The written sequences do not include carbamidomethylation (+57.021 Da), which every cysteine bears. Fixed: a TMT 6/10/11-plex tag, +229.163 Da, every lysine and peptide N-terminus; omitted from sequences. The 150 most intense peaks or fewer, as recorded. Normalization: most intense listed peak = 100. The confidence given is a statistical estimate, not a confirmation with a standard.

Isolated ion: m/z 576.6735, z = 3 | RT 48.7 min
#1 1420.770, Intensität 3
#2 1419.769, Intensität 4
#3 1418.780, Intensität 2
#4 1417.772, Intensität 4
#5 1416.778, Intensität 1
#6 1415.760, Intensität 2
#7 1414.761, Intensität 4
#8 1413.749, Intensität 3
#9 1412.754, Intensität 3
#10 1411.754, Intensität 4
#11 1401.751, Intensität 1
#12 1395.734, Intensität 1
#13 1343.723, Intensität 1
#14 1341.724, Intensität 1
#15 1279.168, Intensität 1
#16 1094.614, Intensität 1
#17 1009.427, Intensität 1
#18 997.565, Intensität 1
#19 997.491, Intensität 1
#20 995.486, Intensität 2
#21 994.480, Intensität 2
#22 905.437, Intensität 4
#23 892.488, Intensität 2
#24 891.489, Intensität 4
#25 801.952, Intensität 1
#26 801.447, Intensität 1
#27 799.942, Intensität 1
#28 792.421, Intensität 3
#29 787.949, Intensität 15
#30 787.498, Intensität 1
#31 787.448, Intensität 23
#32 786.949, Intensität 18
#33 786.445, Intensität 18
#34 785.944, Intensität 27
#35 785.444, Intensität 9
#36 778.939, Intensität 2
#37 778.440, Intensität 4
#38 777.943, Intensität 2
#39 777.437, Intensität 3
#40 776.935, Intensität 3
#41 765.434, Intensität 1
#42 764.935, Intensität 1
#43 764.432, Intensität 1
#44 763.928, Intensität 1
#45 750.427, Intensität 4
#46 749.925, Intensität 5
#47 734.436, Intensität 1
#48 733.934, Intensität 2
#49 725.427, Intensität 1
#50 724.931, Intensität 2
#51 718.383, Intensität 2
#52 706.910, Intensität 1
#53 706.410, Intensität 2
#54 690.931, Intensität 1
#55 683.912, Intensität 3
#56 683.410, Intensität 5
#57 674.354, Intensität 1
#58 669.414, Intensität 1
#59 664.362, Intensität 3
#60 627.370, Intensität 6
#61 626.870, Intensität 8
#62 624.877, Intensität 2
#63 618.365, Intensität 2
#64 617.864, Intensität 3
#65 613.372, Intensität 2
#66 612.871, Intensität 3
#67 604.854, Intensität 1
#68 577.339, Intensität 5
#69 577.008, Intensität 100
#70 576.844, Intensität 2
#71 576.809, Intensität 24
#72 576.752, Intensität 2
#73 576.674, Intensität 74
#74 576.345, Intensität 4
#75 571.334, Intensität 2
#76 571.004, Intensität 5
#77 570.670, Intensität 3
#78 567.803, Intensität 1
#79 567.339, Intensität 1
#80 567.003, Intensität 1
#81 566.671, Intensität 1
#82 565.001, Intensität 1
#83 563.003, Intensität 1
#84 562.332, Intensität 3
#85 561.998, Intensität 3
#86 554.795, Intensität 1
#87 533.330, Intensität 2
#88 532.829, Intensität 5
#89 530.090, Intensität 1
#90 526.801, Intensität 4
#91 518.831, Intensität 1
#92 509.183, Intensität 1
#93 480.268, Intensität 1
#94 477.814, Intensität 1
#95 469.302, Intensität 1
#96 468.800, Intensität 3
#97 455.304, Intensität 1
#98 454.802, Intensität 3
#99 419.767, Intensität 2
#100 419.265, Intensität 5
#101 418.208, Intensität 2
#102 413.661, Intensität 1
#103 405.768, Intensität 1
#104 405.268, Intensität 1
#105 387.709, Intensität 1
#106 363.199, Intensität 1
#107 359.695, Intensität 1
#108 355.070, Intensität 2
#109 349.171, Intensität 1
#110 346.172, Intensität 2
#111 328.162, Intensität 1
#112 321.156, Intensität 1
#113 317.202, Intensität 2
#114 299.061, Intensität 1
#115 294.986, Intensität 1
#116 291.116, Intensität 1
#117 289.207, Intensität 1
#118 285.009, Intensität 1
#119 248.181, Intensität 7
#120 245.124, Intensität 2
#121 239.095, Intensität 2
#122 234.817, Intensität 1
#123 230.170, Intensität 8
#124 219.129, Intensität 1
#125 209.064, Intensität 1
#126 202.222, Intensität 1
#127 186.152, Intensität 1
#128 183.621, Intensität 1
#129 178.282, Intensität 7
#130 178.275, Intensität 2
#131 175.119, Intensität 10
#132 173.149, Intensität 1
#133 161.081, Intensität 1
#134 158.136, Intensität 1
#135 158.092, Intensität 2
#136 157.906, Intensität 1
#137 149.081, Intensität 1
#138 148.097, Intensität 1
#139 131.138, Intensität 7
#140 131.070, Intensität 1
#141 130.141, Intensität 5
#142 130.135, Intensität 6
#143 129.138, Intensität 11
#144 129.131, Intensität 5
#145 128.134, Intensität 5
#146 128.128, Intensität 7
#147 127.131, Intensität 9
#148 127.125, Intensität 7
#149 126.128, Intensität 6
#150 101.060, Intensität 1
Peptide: SYKVQSTITSR
P(correct): 0.99
Theoretical neutral mass: 1726.9983 Da; Matched intensity: 38%; Cleavages seen: 9 of 10; Peptide ends: one end was not made by the enzyme
Peak labels: 126.128 [reporter] | 127.125 [reporter] | 127.131 [reporter] | 128.128 [reporter] | 128.134 [reporter] | 129.131 [reporter] | 129.138 [reporter] | 130.135 [reporter] | 130.141 [reporter] | 131.138 [reporter] | 158.092 [y1-NH3] | 175.119 [y1] | 230.170 [whole tag] | 245.124 [y2-NH3] | 289.207 [a1] | 317.202 [b1] | 346.172 [y3-NH3] | 363.199 [y3] | 387.709 [y7-H2O++] | 419.265 [b3++] | 419.767 [b3++ iso1] | 468.800 [b4++] | 469.302 [b4++ iso1] | 480.268 [b2] | 532.829 [b5++] | 533.330 [b5++ iso1] | 567.339 [b6-H2O++] | 570.670 [p-H2O+++] | 571.004 [p-NH3+++] | 571.334 [p-NH3+++ iso1] | 576.674 [p+++] | 617.864 [b7-H2O++] | 618.365 [b7-H2O++ iso1] | 624.877 [y9++] | 626.870 [b7++] | 627.370 [b7++ iso1] | 664.362 [y6] | 683.410 [b8++] | 683.912 [b8++ iso1] | 706.410 [y10++] | 706.910 [y10++ iso1] | 724.931 [b9-H2O++] | 725.427 [b9-H2O++ iso1] | 733.934 [b9++] | 734.436 [b9++ iso1] | 792.421 [y7] | 891.489 [y8] | 892.488 [y8 iso1]

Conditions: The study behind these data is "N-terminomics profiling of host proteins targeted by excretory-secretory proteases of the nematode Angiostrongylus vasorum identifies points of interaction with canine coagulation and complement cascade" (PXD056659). Species in the dataset: Canis lupus familiaris and Angiostrongylus vasorum. Sample conditions: material: plasma (citrate); health: healthy; tmt channels: Angiostrongylus vasorum ESP-treated and PBS control, 5 dogs each; extract: post-polymer N-terminal peptides (TAILS). The proteins underwent trypsin digestion. Spectra were acquired by HCD fragmentation; the instrument was Orbitrap Fusion Lumos.